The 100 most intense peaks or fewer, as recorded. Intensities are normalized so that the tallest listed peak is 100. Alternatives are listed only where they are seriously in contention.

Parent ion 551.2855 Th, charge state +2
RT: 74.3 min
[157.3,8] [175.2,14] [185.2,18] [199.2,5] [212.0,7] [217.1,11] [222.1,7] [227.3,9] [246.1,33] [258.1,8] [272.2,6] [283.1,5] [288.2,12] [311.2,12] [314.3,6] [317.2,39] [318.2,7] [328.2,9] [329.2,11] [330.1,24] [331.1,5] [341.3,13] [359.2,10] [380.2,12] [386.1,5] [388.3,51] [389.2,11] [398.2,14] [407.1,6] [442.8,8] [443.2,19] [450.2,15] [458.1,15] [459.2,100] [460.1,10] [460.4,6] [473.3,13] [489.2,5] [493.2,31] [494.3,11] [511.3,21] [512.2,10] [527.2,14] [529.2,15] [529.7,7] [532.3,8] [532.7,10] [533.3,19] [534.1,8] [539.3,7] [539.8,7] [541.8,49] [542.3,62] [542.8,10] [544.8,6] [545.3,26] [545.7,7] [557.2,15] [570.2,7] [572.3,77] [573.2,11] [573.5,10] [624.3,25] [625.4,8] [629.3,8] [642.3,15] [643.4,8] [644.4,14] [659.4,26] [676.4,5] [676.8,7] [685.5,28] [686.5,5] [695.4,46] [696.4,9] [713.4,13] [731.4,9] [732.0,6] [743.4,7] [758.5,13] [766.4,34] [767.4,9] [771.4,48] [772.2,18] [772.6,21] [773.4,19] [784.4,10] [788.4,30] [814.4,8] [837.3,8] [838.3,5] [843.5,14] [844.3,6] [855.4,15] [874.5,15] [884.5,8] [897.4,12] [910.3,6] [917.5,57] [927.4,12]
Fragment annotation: y1 +R = 175.2, y2 +L = 288.2, y3 +A = 359.2, y4 +N = 473.3, y5 +W = 659.4, y6 +E = 788.4, y7 +E = 917.5, y7++ = 459.2, b2 +AI = 185.2, b3 +E = 314.3, b4 +E = 443.2, b5 +W = 629.3, b6 +N = 743.4, b7 +A = 814.4, b8 +L = 927.4, y3-H2O = 341.3, y5-NH3 = 642.3, y6-NH3 = 771.4, p-H2O++ = 542.3, y5-NH3 iso1 = 643.4, y6-NH3 iso1 = 772.2
Suggested sequence: AIEEWNALR
Est. probability: 99%
Close rivals: none in contention
Theoretical neutral mass: 1100.5615 Da
Precursor error: -4.5 ppm
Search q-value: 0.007
From protein: Prolycopene isomerase (crtISO, A0A2D2AH26)
Position in protein: 221-229
Protein's organism: Prymnesium parvum
Residues whose order the peaks leave open: A1-I2

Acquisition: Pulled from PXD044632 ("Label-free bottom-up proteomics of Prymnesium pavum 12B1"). Derived from Prymnesium parvum. The sample: strain: 12B1; material: lyophilized cell pellet; extract: tryptic peptides (urea/SDS lysate). Peptides were produced with trypsin as the protease. Run on Orbitrap Fusion, fragmented with CID. MS2 resolution: low (0.5 m/z tolerance).